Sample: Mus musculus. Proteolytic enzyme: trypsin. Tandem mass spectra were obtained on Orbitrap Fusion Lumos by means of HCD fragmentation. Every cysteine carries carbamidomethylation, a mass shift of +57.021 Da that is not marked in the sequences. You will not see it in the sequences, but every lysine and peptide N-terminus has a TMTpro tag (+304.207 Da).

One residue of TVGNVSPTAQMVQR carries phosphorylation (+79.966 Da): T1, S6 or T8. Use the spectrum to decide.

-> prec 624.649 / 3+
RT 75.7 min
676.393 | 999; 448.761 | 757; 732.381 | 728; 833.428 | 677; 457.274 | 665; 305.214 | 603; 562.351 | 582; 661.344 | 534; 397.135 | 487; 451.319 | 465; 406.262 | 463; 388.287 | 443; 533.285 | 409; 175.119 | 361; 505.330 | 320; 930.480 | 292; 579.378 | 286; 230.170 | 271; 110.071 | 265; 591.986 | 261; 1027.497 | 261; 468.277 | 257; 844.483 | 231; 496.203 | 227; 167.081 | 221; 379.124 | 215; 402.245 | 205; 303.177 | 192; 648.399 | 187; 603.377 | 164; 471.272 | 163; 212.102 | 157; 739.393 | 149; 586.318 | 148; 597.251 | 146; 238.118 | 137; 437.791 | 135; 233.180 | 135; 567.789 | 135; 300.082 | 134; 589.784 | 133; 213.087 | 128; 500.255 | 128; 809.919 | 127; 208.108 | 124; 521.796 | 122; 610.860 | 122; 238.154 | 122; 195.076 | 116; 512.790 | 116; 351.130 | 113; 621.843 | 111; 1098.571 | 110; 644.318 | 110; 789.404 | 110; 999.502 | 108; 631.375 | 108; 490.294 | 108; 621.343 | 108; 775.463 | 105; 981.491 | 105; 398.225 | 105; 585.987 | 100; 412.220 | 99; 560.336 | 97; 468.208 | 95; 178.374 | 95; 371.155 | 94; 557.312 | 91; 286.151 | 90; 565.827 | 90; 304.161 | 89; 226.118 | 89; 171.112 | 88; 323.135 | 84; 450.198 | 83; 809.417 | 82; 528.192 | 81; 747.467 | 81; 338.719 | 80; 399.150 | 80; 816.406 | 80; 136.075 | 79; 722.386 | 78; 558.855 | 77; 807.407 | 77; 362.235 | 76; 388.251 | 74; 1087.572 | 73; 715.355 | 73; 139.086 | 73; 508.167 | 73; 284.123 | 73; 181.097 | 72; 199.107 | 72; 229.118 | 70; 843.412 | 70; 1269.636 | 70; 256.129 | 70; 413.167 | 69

S6 accounts for y(7) at 833.428 and y(8) at 930.480, which T8 cannot do. The fragment evidence, b(1) at 406.262, b(3) at 562.351 and b(4) at 676.393, agrees with S6 but not with T1. S6 is the site: TVGNVS[Phospho]PTAQMVQR.

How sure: 99%
Fragment annotation: {"y(1)": 175.12, "y(2)-NH3": 286.15, "y(2)": 303.18, "cleaved tag": 305.21, "y(3)": 402.25, "b(1)": 406.26, "y(9)-H3PO4^2": 500.26, "b(2)": 505.33, "y(4)": 533.29, "b(3)": 562.35, "precursor-H3PO4^3": 591.99, "y(5)-NH3": 644.32, "a(4)": 648.40, "y(5)": 661.34, "b(4)": 676.39, "y(6)-NH3": 715.36, "y(6)": 732.38, "a(5)": 747.47, "b(5)": 775.46, "y(7)-NH3": 816.41, "y(7)": 833.43, "b(6)-H3PO4": 844.48, "y(8)": 930.48, "y(9)-H3PO4": 999.50, "y(10)-H3PO4": 1098.57, "y(12)-H3PO4": 1269.64}